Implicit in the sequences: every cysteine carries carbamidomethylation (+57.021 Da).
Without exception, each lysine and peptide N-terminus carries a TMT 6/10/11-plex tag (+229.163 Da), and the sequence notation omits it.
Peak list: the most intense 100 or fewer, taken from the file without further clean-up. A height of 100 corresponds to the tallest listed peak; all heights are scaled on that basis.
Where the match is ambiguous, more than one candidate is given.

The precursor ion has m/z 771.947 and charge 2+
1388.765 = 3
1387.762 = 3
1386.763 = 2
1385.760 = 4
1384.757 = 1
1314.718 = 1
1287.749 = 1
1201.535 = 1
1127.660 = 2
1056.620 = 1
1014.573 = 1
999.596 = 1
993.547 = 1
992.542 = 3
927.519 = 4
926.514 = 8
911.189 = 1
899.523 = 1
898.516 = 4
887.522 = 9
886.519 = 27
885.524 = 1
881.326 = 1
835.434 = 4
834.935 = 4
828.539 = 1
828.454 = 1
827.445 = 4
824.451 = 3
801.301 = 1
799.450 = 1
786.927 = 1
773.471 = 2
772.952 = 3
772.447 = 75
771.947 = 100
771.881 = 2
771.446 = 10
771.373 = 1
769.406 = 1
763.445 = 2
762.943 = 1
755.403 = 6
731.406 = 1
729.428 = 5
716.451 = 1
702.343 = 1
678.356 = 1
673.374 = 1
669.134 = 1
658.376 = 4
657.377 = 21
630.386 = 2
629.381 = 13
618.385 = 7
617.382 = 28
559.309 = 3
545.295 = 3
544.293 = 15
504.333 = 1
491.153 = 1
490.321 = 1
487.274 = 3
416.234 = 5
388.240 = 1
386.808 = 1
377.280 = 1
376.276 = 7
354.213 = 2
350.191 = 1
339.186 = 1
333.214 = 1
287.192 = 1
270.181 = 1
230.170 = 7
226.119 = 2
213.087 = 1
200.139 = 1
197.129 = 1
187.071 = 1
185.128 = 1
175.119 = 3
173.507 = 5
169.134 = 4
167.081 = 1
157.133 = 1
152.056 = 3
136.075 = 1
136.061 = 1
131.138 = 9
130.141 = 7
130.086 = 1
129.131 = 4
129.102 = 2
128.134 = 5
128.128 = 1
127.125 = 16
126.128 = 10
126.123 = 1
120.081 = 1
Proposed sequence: GEAGIP[Oxidation]GVP[Oxidation]GAK, fair
Observed mass: 1541.879 Da
Annotation:
y1: 376.276
y3: 504.333
y4: 617.382
y5: 716.451
y7: 886.519
y8: 999.596
y9: 1056.620
y10: 1127.660
b1: 287.192
b2: 416.234
b3: 487.274
b4: 544.293
b5: 657.377
b7: 827.445
b8: 926.514
a2: 388.240
a5: 629.381
a7: 799.450
a8: 898.516
prec-H2O(2+): 762.943
prec(2+): 771.947
tag ion: 230.170
reporter: 126.123
reporter: 126.128
reporter: 127.125
reporter: 128.128
reporter: 128.134
reporter: 129.131
reporter: 130.141
reporter: 131.138
y1+i: 377.280
b4+i: 545.295
y4+i: 618.385
a5+i: 630.386
b5+i: 658.376
prec(2+)+i: 772.447
prec(2+)+2i: 772.952
b7+i: 828.454
y7+i: 887.522
a8+i: 899.523
b8+i: 927.519

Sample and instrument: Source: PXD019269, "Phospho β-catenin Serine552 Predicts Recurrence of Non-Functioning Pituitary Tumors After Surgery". Biological source: Homo sapiens. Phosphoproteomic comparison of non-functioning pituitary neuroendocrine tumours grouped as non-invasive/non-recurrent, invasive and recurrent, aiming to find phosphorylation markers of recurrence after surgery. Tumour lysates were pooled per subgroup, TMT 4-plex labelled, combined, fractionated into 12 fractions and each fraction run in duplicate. The sample: material: pituitary tumour tissue; clinical group: non-functioning pituitary tumour; extract: TiO2 phosphopeptide enrichment; tmt channels: non-invasive/non-recurrent (126), invasive (127, 129), recurrent (130); fraction: bRPLC fraction 6. Digestion: trypsin. Instrument: LTQ Orbitrap, HCD.